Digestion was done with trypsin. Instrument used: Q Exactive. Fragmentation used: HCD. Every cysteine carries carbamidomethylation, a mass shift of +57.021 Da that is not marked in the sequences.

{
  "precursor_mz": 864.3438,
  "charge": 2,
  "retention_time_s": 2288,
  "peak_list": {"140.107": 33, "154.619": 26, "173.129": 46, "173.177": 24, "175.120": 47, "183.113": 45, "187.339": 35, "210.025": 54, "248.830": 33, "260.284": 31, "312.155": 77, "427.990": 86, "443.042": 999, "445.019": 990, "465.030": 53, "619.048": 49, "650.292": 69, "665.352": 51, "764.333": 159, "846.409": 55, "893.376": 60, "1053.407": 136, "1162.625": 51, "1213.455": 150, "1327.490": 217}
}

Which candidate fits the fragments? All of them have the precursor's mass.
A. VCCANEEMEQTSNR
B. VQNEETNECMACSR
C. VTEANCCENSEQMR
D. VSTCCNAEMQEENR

C

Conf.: confident
Fragment annotation: y1 at 175.12, y5 at 650.29, y6 at 764.33, y7 at 893.38, y8 at 1053.41, y9 at 1213.46, y10 at 1327.49, b2-18 at 183.11, b3-18 at 312.16, a2 at 173.13